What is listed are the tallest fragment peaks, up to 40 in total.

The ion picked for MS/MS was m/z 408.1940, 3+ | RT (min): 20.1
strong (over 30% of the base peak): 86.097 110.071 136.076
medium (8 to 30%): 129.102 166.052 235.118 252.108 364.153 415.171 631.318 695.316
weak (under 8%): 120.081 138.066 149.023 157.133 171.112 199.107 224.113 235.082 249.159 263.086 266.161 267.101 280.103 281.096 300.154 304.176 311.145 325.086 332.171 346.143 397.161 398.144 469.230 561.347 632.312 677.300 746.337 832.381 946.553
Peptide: IYNHPPHPTM[+15.9949] [99%]
Modified residues: oxidation on M10
Elemental formula: C55H79N15O15S
Calculated monoisotopic mass: 1221.5601 Da
Bonds covered: 5 of 9
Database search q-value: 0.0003
Source protein: CCR4-NOT transcription complex subunit 1 (CNOT1, A5YKK6)
Position in protein: 855-864
Assignments: 86.097 is L/I immonium, 110.071 is H immonium, 136.076 is Y immonium, 166.052 is y1, 171.112 is PT-CO internal, 199.107 is PT internal, 224.113 is NH-CO internal, 235.118 is HP internal, 249.159 is a2, 252.108 is NH internal, 267.101 is y2, 300.154 is y3-CH4SO, 332.171 is HPP internal, 346.143 is y3-H2O, 364.153 is y3, 415.171 is YNH internal, 469.230 is HPPH internal, 631.318 is y6-CH4SO, 677.300 is y6-H2O, 695.316 is y6, 832.381 is y7

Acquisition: organism=Homo sapiens. HLA class I complexes immunoprecipitated from cells with W6/32 antibody; bound peptides eluted and analysed by LC-MS/MS on a Q Exactive. These peptides were analyzed without prior protease digestion. Tandem mass spectra were obtained on Q Exactive.